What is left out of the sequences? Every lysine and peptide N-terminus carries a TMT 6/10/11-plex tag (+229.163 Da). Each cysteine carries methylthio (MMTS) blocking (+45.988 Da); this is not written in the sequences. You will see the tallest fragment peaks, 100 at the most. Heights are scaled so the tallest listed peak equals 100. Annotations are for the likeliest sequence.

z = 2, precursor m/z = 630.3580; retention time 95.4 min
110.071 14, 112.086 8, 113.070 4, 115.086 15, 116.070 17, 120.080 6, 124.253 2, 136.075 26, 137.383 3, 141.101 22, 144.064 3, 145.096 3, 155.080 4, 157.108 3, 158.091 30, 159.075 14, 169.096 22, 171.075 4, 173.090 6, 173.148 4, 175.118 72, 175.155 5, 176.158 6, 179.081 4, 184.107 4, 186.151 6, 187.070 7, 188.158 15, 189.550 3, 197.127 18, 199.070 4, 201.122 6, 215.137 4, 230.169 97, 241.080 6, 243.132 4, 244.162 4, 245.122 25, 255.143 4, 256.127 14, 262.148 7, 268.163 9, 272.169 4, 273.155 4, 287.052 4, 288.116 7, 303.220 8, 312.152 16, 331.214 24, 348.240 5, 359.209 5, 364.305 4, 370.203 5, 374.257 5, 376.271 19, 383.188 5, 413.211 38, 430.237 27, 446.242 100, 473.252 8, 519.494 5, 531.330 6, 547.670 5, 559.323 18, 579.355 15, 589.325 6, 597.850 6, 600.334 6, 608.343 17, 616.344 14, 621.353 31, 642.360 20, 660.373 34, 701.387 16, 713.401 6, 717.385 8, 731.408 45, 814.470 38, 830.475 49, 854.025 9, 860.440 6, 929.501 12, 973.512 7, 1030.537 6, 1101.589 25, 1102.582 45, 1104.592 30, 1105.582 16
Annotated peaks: imm R-NH3 112.086; int. PA-CO 141.101; int. TA-CO 145.096; int. TA-H2O 155.080; y1-H2O 157.108; y1-NH3 158.091; int. AS 159.075; int. PA 169.096; int. TA 173.090; y1 175.118; int. VP 197.127; int. LT 215.137; whole tag 230.169; y2-NH3 245.122; int. PAS 256.127; y2 262.148; int. AVP 268.163; a1 303.220; b1 331.214; y4-NH3 413.211; y4 430.237; b2 446.242; a3 531.330; b3 559.323; y6 600.334; precursor-H2O++ 621.353; b4-H2O 642.360; b4 660.373; y7 701.387; b5-H2O 713.401; b5 731.408; y8 814.470; b6 830.475; y9 929.501
Rank 1: TDLTAVPASR
Certainty: almost certain
Modified residues: only the fixed ones; Calculated monoisotopic mass: 1258.7084 Da; Mass error: -5.5 ppm; Explained intensity: 63%; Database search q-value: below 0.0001; Neutral mass: 1258.701 Da; Order not shown by the fragments: P7-A8

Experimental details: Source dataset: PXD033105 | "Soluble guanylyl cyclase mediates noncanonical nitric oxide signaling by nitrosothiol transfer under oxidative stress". The study's record names Mus musculus and Rattus norvegicus. Proteins digested with trypsin, TMT 10-plex labelled, pooled, high-pH RP fractionated; biotinylated (formerly S-nitrosated) peptides enriched by avidin affinity; nano-LC C18 on Orbitrap, data-dependent CID MS/MS. The peptides come from proteins digested with trypsin. The mass spectrometer used for acquisition was Q Exactive HF.